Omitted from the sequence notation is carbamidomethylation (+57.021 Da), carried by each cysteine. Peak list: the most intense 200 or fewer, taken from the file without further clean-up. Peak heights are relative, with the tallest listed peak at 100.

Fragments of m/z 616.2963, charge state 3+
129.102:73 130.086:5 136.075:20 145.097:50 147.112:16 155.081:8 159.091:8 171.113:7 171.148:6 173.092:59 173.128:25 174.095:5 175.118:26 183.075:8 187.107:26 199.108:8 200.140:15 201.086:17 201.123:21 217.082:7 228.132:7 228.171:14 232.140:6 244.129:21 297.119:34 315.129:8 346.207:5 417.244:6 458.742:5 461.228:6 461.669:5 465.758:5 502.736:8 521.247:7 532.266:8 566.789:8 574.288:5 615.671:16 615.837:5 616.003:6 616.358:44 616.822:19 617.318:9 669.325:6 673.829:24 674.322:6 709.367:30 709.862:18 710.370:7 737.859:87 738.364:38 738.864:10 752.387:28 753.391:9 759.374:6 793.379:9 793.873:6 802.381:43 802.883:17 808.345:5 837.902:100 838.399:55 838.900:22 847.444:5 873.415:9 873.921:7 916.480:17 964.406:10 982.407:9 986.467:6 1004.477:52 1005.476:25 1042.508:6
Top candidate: TAAEGASEAELERDIER
Confidence: 99%
Monoisotopic mass: 1845.8704 Da
Error: -1.8 ppm
Cleavages seen: 9 of 16
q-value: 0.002
Taxon: Frankia alni
Measured neutral mass: 1845.867 Da
Order not fixed by the main ion series: G5-A6, S7-E10, L11-R13, I15-E16
Assigned peaks: 145.097 -> a2; 155.081 -> b2-H2O; 173.092 -> b2; 174.095 -> b2 iso1; 175.118 -> y1; 183.075 -> int. AE-H2O; 201.086 -> int. AE; 217.082 -> int. SE; 244.129 -> b3; 417.244 -> y3; 465.758 -> y7++; 532.266 -> y4; 673.829 -> y11++; 737.859 -> y13++; 738.364 -> y13++ iso1; 738.864 -> y13++ iso2; 793.379 -> y14-H2O++; 793.873 -> y14-H2O++ iso1; 802.381 -> y14++; 802.883 -> y14++ iso1; 837.902 -> y15++; 838.399 -> y15++ iso1; 838.900 -> y15++ iso2; 873.415 -> y16++; 873.921 -> y16++ iso1; 1042.508 -> y8-NH3

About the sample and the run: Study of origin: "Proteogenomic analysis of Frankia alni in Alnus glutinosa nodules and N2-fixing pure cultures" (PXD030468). Sample species: Frankia alni. Pellets lysed in LDS buffer with bead-beating, short SDS-PAGE, single-band in-gel reduction, iodoacetamide alkylation and trypsin digestion. NanoLC C18 60 min gradient on a Q Exactive HF, Top20 data-dependent acquisition, spectral counting. The sample: strain: ACN14a. The protease used was trypsin. What were the spectra measured on? Q Exactive HF.